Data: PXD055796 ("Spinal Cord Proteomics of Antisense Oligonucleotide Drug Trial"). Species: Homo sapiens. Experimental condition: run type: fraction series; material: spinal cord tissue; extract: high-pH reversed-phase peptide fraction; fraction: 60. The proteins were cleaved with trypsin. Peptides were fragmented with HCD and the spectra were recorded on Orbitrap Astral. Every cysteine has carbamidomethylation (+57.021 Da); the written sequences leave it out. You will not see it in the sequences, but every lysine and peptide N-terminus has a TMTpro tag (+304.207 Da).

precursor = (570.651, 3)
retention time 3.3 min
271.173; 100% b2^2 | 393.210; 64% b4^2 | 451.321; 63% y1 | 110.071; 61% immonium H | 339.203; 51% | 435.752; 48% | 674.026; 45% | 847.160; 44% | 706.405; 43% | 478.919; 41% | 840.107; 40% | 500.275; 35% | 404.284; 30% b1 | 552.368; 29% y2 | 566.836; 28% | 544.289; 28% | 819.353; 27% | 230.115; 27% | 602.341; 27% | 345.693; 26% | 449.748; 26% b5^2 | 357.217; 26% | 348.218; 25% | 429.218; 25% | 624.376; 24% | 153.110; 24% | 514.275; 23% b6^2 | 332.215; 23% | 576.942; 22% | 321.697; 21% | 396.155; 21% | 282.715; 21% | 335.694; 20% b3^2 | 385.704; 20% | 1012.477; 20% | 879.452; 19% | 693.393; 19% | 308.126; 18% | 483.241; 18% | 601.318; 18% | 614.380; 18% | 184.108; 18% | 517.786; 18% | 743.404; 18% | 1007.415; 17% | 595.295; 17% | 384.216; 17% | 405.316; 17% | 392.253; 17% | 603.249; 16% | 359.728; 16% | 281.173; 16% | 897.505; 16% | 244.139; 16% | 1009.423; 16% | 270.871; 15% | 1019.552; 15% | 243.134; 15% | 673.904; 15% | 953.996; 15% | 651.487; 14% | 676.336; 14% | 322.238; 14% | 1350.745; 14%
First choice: VHEDIEMTK (confidence 99%)
PTMs: only the fixed ones | Molecular formula: C62[13C]14H126N14[15N]4O23S | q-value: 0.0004 | From protein: Excitatory amino acid transporter 2 (SLC1A2, P43004) | Neutral mass: 1708.931 Da | Residues whose order the peaks leave open: none